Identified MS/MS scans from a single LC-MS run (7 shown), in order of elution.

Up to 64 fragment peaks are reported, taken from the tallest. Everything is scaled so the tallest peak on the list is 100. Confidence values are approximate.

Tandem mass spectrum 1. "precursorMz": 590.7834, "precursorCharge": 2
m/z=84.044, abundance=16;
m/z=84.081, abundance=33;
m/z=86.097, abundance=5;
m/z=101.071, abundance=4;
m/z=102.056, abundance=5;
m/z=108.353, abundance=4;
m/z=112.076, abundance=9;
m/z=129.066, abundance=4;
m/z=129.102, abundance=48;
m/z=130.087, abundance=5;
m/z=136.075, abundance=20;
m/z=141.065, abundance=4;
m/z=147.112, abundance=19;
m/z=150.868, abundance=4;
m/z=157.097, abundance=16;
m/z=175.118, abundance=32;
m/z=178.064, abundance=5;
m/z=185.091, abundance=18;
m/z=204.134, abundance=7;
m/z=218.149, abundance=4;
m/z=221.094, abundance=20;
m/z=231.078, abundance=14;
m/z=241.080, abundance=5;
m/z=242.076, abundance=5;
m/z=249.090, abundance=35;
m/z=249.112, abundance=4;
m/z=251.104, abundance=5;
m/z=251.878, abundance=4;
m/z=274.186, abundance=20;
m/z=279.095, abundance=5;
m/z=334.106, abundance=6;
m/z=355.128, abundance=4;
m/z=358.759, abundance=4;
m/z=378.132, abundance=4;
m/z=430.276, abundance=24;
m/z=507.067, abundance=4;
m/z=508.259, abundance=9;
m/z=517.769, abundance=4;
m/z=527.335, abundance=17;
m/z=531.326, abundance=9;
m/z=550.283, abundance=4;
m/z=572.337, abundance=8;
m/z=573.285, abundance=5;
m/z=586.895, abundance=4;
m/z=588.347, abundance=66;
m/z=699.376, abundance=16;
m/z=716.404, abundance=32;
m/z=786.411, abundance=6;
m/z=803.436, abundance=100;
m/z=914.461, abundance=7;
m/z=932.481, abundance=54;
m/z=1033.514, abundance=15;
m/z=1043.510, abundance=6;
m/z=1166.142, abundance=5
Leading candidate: M[Oxidation]TESQGTGVVR [confident]
Molecular formula: C46H81N15O19S
Fragment assignments: 84.04 is imm(E-H2O) | 101.07 is imm(Q) | 102.06 is imm(E) | 129.10 is internal GV-CO | 157.10 is internal GV | 175.12 is y1+ | 185.09 is b2-CH4SO+ | 221.09 is a2+ | 231.08 is b2-H2O+ | 249.09 is b2+ | 274.19 is y2+ | 378.13 is b3+ | 430.28 is y4+ | 508.26 is y10-H2O++ | 531.33 is y5+ | 588.35 is y6+ | 699.38 is y7-NH3+ | 716.40 is y7+ | 786.41 is y8-NH3+ | 803.44 is y8+ | 914.46 is y9-H2O+ | 932.48 is y9+ | 1033.51 is y10+

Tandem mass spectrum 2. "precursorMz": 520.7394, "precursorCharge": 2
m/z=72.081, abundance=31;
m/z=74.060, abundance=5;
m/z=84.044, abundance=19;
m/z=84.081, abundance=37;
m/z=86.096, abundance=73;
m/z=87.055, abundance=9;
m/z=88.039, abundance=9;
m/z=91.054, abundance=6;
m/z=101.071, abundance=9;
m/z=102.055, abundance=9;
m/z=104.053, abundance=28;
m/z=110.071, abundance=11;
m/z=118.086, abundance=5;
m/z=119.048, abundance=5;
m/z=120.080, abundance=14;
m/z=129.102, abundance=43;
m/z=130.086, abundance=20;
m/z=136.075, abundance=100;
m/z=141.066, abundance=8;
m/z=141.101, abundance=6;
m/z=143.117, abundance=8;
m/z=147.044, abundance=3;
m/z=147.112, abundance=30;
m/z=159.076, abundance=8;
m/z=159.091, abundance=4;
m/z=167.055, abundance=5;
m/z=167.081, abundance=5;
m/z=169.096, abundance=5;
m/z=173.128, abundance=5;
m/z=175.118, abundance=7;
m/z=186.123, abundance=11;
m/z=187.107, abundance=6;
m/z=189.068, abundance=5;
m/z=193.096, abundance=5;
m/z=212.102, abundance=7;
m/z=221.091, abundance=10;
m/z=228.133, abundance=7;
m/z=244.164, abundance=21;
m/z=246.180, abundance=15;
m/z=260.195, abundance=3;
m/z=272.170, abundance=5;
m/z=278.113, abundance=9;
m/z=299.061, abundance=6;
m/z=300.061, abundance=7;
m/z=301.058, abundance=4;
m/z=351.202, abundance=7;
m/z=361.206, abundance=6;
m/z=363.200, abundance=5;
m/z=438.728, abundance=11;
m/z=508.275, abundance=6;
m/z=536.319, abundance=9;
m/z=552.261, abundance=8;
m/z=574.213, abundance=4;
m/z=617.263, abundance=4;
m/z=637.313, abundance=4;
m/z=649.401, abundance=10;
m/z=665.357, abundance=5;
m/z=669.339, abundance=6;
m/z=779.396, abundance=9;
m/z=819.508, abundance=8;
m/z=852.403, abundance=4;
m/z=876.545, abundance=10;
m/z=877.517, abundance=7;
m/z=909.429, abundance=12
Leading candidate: MGSQEFDVK [confident]
Molecular formula: C44H69N11O16S
Fragment assignments: 72.08 is imm(V) | 84.04 is imm(E-H2O) | 84.08 is imm(K-NH3) | 88.04 is imm(D) | 101.07 is imm(Q) | 102.06 is imm(E) | 104.05 is imm(M) | 120.08 is imm(F) | 129.10 is y1-H2O+ | 130.09 is y1-NH3+ | 147.11 is y1+ | 189.07 is b2+ | 246.18 is y2+ | 361.21 is y3+ | 508.28 is y4+ | 637.31 is y5+ | 852.40 is y7+ | 909.43 is y8+

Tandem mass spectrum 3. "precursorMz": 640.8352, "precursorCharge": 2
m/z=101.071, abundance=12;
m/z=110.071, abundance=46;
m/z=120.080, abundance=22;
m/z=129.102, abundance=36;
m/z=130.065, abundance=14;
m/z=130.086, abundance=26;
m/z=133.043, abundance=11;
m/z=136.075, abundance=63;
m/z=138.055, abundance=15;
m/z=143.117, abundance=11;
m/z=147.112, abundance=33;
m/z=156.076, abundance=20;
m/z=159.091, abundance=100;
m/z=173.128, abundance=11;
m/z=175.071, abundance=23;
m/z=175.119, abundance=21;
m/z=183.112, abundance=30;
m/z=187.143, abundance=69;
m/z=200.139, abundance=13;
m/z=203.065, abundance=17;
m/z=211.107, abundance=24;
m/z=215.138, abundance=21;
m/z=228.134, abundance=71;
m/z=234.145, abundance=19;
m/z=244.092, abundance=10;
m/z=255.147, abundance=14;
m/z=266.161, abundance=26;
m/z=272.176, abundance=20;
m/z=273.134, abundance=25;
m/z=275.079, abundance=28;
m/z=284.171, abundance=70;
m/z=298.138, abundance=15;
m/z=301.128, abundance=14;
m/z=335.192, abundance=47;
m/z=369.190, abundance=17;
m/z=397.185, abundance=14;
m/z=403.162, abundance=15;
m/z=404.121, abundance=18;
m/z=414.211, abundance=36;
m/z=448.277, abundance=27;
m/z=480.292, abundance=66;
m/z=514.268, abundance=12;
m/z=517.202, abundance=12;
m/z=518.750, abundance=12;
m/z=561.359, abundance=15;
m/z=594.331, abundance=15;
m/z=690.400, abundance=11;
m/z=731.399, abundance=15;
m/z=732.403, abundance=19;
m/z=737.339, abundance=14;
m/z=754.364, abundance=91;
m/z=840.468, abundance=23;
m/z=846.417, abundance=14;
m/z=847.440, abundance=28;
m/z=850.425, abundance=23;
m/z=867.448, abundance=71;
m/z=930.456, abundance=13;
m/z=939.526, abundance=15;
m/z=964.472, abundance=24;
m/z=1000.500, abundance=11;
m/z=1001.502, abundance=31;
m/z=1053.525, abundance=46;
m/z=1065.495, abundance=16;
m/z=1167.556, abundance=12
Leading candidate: INWLC[Carbamidomethyl]NPVHK [confident]
Molecular formula: C58H89N17O14S
Fragment assignments: 110.07 is imm(H) | 129.10 is y1-H2O+ | 130.09 is y1-NH3+ | 133.04 is imm(C(cam)) | 147.11 is y1+ | 159.09 is imm(W) | 200.14 is a2+ | 211.11 is b2-NH3+ | 228.13 is b2+ | 266.16 is y2-H2O+ | 273.13 is internal NW-CO | 275.08 is internal C[Carbamidomethyl]N | 284.17 is y2+ | 301.13 is internal NW | 397.19 is b3-NH3+ | 414.21 is b3+ | 480.29 is y4+ | 518.75 is y8-NH3++ | 594.33 is y5+ | 737.34 is y6-NH3+ | 754.36 is y6+ | 850.43 is y7-NH3+ | 867.45 is y7+ | 1053.53 is y8+

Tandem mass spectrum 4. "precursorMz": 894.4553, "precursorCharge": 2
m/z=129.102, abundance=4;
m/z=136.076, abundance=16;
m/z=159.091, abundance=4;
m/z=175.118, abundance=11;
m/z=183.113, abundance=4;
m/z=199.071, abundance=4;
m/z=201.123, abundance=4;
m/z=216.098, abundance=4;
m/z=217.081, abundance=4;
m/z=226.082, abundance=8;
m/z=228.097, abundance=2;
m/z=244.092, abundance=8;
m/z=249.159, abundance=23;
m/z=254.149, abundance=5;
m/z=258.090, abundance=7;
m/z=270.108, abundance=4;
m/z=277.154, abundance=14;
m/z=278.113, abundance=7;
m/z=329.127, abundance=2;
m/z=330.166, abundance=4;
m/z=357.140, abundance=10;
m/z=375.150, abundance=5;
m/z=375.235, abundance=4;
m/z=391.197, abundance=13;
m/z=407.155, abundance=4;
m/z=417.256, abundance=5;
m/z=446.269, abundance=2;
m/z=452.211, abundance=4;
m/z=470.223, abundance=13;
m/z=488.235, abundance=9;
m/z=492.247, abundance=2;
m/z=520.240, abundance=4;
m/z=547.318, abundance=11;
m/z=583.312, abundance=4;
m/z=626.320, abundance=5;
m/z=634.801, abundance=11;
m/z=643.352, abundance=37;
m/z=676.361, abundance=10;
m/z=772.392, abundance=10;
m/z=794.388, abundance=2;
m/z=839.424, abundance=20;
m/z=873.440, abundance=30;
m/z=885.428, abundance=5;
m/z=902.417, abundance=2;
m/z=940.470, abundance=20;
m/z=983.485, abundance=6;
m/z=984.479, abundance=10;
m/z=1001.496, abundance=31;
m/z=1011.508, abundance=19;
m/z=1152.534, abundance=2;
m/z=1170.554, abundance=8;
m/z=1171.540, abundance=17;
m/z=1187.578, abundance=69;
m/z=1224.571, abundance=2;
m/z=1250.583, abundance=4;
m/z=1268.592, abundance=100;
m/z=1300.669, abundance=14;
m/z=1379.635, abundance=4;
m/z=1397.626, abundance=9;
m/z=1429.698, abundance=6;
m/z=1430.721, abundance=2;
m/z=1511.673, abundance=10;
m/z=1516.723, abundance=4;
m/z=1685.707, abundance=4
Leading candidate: LSASEIWQTEPENKR [fairly confident]
Molecular formula: C77H122N22O27
Fragment assignments: 159.09 is imm(W) | 175.12 is y1+ | 183.11 is b2-H2O+ | 199.07 is internal SE-H2O | 201.12 is b2+ | 216.10 is internal EN-CO | 217.08 is internal SE | 226.08 is internal EN-H2O | 244.09 is internal EN | 254.15 is b3-H2O+ | 330.17 is internal SEI | 375.15 is internal SASE | 417.26 is y3+ | 470.22 is b5-H2O+ | 488.24 is b5+ | 492.25 is y8-H2O++ | 583.31 is b6-H2O+ | 626.32 is y5-NH3+ | 643.35 is y5+ | 772.39 is y6+ | 794.39 is y13++ | 873.44 is y7+ | 983.49 is y8-H2O+ | 984.48 is y8-NH3+ | 1001.50 is y8+ | 1170.55 is y9-NH3+ | 1187.58 is y9+ | 1224.57 is b11-H2O+ | 1300.67 is y10+ | 1429.70 is y11+ | 1516.72 is y12+
Looks chimeric with: LYNEPC[Carbamidomethyl]ATYETASLR (2+), giving 277.15 is b2+ | 375.24 is y3+ | 391.20 is b3+ | 446.27 is y4+ | 520.24 is b4+ | 547.32 is y5+ | 676.36 is y6+ | 839.42 is y7+ | 940.47 is y8+ | 1011.51 is y9+ | 1171.54 is y10+ | 1268.59 is y11+ | 1397.63 is y12+ | 1511.67 is y13+

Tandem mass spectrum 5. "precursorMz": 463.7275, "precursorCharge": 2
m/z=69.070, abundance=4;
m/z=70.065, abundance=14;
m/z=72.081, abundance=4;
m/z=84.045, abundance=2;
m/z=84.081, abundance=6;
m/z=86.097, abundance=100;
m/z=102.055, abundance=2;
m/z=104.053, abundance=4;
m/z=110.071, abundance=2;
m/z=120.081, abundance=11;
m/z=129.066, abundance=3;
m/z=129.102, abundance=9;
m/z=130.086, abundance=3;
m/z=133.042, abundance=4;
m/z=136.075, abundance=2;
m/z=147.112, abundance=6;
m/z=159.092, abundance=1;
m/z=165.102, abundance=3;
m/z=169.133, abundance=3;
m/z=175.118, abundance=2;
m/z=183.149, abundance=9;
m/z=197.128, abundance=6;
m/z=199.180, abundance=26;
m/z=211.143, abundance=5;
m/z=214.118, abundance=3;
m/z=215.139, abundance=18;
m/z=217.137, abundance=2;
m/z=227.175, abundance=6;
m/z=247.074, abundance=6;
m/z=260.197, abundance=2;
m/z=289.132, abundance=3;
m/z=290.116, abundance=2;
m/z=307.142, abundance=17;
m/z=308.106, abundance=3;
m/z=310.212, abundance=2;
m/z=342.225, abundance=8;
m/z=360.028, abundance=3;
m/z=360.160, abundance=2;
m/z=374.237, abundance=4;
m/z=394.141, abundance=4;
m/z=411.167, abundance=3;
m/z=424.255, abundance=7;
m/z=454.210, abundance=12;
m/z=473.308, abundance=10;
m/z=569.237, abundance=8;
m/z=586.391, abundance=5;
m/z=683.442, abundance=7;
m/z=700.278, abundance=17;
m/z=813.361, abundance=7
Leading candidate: ILMDFC[Carbamidomethyl]K [confident]
Molecular formula: C41H67N9O11S2
Fragment assignments: 84.08 is imm(K-NH3) | 86.10 is imm(L/I) | 104.05 is imm(M) | 120.08 is imm(F) | 129.10 is y1-H2O+ | 130.09 is y1-NH3+ | 133.04 is imm(C(cam)) | 147.11 is y1+ | 199.18 is a2+ | 227.18 is b2+ | 247.07 is internal MD | 289.13 is y2-H2O+ | 290.12 is y2-NH3+ | 307.14 is y2+ | 308.11 is internal FC[Carbamidomethyl] | 360.16 is internal LMD | 394.14 is internal MDF | 454.21 is y3+ | 569.24 is y4+ | 700.28 is y5+ | 813.36 is y6+

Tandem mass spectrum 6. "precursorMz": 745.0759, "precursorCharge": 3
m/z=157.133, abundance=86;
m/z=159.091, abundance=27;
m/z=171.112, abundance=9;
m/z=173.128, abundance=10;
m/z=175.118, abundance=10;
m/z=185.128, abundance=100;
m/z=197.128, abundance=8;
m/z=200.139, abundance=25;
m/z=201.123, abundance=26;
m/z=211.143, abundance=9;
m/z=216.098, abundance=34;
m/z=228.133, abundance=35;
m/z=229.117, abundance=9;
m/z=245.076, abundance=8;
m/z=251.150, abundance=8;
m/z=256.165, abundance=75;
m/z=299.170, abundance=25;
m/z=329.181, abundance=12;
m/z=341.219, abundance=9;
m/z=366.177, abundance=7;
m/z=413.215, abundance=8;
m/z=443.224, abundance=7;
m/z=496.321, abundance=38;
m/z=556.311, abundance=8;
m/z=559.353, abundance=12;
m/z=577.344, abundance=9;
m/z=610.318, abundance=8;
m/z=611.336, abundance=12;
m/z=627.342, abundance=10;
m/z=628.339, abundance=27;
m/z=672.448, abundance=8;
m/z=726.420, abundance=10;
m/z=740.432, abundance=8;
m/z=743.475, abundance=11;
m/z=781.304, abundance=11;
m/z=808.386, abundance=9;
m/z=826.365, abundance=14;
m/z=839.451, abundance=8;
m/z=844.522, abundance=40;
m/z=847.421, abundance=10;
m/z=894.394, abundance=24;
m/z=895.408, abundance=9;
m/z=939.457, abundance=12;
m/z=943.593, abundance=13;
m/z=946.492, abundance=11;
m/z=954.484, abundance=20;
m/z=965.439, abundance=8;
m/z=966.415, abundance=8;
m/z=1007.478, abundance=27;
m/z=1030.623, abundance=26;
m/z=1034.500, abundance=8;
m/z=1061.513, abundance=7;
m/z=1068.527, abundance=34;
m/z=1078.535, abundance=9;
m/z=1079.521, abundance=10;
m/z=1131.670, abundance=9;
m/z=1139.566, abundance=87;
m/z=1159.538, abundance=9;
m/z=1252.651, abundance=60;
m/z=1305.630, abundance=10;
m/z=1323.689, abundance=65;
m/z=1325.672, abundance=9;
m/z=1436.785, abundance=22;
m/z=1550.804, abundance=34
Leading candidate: ALAVTNINLAIANDEVDHLVK [confident]
Molecular formula: C98H165N27O32
Fragment assignments: 157.13 is a2+ | 171.11 is internal AV | 173.13 is internal VT-CO | 185.13 is b2+ | 200.14 is internal NI-CO | 201.12 is internal VT | 216.10 is internal TN | 228.13 is internal NI | 229.12 is internal EV | 245.08 is internal DE | 251.15 is internal HL | 256.17 is b3+ | 299.17 is internal NLA | 329.18 is internal TNI | 341.22 is internal INL | 366.18 is internal DHL | 443.22 is internal TNIN | 496.32 is y4+ | 839.45 is y7+ | 954.48 is y8+ | 1068.53 is y9+ | 1139.57 is y10+ | 1252.65 is y11+ | 1323.69 is y12+ | 1436.79 is y13+ | 1550.80 is y14+

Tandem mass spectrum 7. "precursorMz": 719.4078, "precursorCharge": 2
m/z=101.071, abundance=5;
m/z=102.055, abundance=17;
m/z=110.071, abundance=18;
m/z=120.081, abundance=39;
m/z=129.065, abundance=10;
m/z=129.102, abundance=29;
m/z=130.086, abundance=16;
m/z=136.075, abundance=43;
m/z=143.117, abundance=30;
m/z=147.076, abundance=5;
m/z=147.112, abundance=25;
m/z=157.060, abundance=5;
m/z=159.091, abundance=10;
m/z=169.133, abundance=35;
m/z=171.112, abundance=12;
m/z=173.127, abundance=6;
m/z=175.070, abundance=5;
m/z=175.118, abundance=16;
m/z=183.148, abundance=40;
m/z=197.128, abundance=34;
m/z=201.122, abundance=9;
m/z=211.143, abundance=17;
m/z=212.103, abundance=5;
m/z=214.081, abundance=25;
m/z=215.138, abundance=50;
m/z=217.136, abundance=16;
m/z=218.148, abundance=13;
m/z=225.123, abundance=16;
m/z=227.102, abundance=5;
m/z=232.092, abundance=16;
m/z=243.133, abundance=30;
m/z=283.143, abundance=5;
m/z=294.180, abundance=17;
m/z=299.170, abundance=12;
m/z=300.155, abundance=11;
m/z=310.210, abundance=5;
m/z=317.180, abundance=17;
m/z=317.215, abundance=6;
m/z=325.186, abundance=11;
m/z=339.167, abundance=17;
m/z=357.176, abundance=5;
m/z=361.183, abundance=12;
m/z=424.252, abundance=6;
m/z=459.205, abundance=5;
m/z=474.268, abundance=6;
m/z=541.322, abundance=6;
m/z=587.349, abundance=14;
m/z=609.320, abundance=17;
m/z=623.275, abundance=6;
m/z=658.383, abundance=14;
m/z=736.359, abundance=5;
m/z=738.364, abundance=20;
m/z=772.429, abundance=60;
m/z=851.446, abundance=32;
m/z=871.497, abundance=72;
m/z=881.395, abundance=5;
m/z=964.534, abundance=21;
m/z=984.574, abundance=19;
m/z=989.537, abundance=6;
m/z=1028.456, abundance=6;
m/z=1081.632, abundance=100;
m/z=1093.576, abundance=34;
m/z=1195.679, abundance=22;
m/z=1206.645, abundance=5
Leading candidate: EINPIVNAIIGER [confident]
Molecular formula: C63H108N18O20
Fragment assignments: 102.06 is a1+ | 143.12 is internal IG-CO | 171.11 is internal IG | 175.12 is y1+ | 183.15 is internal PI-CO | 211.14 is internal PI | 212.10 is internal NP | 215.14 is a2+ | 225.12 is b2-H2O+ | 243.13 is b2+ | 299.17 is internal NAI | 300.16 is internal IGE | 310.21 is internal PIV | 325.19 is internal INP | 339.17 is b3-H2O+ | 357.18 is b3+ | 361.18 is y3+ | 424.25 is internal NPIV | 474.27 is y4+ | 541.32 is y10++ | 587.35 is y5+ | 658.38 is y6+ | 772.43 is y7+ | 851.45 is b8+ | 871.50 is y8+ | 964.53 is b9+ | 984.57 is y9+ | 1081.63 is y10+ | 1195.68 is y11+

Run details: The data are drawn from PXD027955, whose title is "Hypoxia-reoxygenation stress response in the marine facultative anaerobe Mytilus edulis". Origin (species): Mytilus edulis. The sample: material: digestive gland mitochondria; extract: phosphoprotein enrichment; treatment: normoxic control. Enzyme used for proteolysis: trypsin. Data acquired on Q Exactive.